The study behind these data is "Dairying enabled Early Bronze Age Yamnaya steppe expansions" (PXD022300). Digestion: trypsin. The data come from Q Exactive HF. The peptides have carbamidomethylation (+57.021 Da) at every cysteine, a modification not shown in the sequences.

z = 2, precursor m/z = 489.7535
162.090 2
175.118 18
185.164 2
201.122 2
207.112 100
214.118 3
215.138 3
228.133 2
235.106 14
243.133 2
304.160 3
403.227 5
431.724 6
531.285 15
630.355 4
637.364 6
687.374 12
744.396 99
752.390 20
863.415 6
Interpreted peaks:
y1: 175.118
a2: 207.112
int GGV: 214.118
int VQ: 228.133
b2: 235.106
y2: 304.160
y3: 403.227
y4: 531.285
y5: 630.355
y6: 687.374
y7: 744.396
Best candidate: SFGGVQVQ(deam)R
P(correct): 99%
Calculated mass: 977.4930 Da
Intensity explained: 85%
Bond coverage: 7 of 8
Residues whose order the peaks leave open: S1-F2